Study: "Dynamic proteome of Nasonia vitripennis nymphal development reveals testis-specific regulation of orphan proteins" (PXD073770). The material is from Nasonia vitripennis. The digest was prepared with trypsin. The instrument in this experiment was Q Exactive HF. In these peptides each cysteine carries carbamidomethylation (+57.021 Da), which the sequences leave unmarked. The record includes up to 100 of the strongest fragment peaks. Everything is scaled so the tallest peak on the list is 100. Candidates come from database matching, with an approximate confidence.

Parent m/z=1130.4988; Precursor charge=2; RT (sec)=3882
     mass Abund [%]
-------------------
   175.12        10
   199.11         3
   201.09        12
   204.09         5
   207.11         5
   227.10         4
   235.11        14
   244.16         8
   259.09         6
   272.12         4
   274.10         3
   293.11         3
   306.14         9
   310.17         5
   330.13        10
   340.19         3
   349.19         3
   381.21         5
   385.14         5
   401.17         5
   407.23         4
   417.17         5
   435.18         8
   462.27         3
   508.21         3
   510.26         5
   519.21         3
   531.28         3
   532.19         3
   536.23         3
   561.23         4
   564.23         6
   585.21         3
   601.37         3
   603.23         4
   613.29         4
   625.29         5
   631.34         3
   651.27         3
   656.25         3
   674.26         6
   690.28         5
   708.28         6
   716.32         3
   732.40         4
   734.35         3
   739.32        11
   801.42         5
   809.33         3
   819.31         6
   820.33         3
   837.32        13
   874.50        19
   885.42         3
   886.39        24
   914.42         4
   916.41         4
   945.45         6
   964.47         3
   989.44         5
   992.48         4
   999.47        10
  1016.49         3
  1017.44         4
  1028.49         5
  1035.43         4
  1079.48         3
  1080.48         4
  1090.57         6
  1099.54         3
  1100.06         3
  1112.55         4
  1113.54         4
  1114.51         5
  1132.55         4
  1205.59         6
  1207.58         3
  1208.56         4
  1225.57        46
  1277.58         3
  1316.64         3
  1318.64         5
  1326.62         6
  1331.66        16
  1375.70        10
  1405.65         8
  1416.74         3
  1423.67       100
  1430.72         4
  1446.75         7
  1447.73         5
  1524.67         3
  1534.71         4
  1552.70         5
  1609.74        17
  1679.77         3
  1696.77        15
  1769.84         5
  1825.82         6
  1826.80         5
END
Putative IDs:
1. YAAEESGEPTPEIFNDEAYK: 0.99
Modified residues: none; Elemental formula: C100H142N22O38; Monoisotopic mass: 2258.9855 Da; Precursor error: -1.1 ppm; Cleavages seen: 16 of 19; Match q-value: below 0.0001; Measured neutral mass: 2258.983 Da; Stretches of unproven order: Y1-A2, P11-E12, Y19-K20
Peak annotations: 199.11 [internal-PT], 201.09 [internal-AE], 207.11 [a2], 227.10 [internal-EP], 235.11 [b2], 259.09 [internal-EE], 272.12 [internal-AAE], 274.10 [internal-ESG], 306.14 [b3], 310.17 [y2], 330.13 [internal-AEE], 340.19 [internal-PEI], 381.21 [y3], 401.17 [internal-AAEE], 435.18 [b4], 510.26 [y4], 536.23 [a5], 564.23 [b5], 613.29 [y10^2], 625.29 [y5], 651.27 [b6], 690.28 [b7-H2O], 708.28 [b7], 716.32 [internal-PEIFND], 739.32 [y6], 809.33 [a8], 819.31 [b8-H2O], 837.32 [b8], 886.39 [y7], 999.47 [y8], 1017.44 [b10-H2O], 1035.43 [b10], 1207.58 [y10-H2O], 1208.56 [y10-NH3], 1225.57 [y10], 1326.62 [y11], 1405.65 [y12-H2O], 1423.67 [y12], 1534.71 [y13-H2O], 1552.70 [y13], 1609.74 [y14], 1679.77 [y15-NH3], 1696.77 [y15], 1825.82 [y16]